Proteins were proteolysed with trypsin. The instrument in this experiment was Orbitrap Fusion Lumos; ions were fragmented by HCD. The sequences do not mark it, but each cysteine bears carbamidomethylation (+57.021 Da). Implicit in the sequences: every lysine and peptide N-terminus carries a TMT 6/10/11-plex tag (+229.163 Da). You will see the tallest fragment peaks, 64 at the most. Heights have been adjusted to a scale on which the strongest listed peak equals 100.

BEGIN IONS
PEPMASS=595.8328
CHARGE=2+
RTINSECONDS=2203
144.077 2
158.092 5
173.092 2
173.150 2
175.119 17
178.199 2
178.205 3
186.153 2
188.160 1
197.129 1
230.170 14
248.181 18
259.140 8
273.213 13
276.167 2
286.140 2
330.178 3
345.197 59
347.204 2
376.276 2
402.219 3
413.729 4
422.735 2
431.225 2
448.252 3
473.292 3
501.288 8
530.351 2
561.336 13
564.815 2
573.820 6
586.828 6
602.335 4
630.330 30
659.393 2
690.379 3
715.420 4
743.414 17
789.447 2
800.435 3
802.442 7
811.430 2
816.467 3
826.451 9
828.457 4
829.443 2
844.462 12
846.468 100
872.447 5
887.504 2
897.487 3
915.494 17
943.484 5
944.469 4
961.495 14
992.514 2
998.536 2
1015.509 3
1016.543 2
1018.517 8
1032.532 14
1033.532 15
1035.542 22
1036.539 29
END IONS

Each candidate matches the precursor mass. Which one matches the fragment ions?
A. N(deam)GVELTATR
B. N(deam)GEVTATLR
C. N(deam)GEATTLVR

Final answer: A, N(deam)GVELTATR. Series b and y, matched ions: 16 for A, 8 for B and 6 for C.

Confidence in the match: near certain, 99%
Fragment annotation: 175.119 [y1 +R] | 276.167 [y2 +T] | 347.204 [y3 +A] | 448.252 [y4 +T] | 561.336 [y5 +L] | 690.379 [y6 +E] | 789.447 [y7 +V] | 846.468 [y8 +G] | 345.197 [b1 +N(deam)] | 402.219 [b2 +G] | 501.288 [b3 +V] | 630.330 [b4 +E] | 743.414 [b5 +L] | 844.462 [b6 +T] | 915.494 [b7 +A] | 1016.543 [b8 +T] | 158.092 [y1-NH3] | 259.140 [y2-NH3] | 330.178 [y3-NH3] | 431.225 [y4-NH3] | 828.457 [y8-H2O] | 829.443 [y8-NH3] | 826.451 [b6-H2O] | 897.487 [b7-H2O] | 998.536 [b8-H2O] | 473.292 [a3] | 602.335 [a4] | 715.420 [a5] | 816.467 [a6] | 887.504 [a7] | 586.828 [p-H2O++] | 173.092 [int. TA] | 286.140 [int. GVE] | 230.170 [whole tag]